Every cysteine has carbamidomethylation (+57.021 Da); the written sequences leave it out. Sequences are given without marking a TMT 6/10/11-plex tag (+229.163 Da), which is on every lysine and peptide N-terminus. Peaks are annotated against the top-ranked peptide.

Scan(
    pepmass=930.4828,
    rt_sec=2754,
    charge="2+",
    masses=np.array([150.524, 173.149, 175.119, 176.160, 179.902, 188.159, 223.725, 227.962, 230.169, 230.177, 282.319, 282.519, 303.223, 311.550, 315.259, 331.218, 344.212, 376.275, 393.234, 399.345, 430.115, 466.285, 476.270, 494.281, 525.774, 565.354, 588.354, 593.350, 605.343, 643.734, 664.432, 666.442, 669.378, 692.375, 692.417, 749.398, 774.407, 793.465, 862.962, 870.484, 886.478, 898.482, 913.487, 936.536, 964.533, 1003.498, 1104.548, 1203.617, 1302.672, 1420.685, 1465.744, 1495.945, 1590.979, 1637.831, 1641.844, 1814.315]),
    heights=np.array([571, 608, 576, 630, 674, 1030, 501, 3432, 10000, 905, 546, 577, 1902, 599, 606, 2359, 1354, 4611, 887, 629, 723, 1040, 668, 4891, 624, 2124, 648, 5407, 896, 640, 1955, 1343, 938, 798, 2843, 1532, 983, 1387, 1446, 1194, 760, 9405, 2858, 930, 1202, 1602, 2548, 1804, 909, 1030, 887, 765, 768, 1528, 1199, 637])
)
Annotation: 376.275: y1, 605.343: y3, 692.375: y4, 749.398: y5, 331.218: b1, 494.281: b2, 593.350: b3, 692.417: b4, 793.465: b5, 964.533: b7, 1003.498: y8-64, 1104.548: y9-64, 1203.617: y10-64, 1465.744: y12-64, 476.270: b2-18, 1420.685: b12-64, 303.223: a1, 466.285: a2, 565.354: a3, 936.536: a7, 898.482: parent-64^2, 230.169: cleaved tag
Call: TYVVTGNM(ox)GSNDK
Est. probability: 99%
Competing matches: nothing close
Modified residues: oxidation on M8
Formula: C73[13C]8H132N18[15N]2O27S
Calculated mass: 1858.9501 Da
Precursor mass error: +0.5 ppm
Share of listed intensity explained: 64%
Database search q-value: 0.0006
Residues whose order the peaks leave open: G6-N7, N11-D12

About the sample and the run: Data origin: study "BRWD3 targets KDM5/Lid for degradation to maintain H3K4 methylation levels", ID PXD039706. Sample from Drosophila melanogaster. Recorded for this sample: material: embryos; time: 18-24 h after egg laying; extract: anti-HA immunoprecipitation; mixed conditions: BRWD3-HA IP and Oregon-R control IP, 3 replicates each. Peptides were produced with trypsin as the protease. Data were collected with HCD fragmentation on Orbitrap Fusion.